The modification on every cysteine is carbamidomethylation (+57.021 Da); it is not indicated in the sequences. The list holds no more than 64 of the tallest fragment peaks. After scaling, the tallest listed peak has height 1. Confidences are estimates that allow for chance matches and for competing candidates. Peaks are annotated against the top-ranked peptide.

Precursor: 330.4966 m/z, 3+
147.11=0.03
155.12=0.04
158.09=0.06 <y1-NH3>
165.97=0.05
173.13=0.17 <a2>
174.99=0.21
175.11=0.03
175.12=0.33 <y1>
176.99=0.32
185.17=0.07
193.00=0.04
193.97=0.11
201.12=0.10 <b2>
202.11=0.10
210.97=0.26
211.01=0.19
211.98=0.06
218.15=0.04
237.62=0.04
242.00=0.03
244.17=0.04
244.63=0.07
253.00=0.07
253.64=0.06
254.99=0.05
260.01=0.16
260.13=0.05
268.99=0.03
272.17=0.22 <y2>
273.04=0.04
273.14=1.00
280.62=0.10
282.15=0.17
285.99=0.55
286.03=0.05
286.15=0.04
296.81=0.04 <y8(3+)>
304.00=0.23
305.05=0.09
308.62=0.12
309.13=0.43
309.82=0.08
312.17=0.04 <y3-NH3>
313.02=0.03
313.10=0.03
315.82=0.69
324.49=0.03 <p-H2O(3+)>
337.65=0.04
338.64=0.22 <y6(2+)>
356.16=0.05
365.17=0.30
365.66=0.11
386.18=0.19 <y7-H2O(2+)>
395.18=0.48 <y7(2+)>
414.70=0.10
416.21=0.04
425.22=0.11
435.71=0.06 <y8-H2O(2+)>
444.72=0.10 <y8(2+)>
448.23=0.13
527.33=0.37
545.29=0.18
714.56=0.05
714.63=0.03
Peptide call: TVLPPDGPR plus a calcium ion in place of two protons (+37.947 Da), site not determined
Chance of being right: 0.90
Measured neutral mass: 988.468 Da

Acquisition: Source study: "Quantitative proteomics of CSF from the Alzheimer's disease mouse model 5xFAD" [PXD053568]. Source organism: Mus musculus. Sample details: material: cerebrospinal fluid. Digestion enzyme: trypsin. MS/MS on Q Exactive HF, fragmentation by HCD.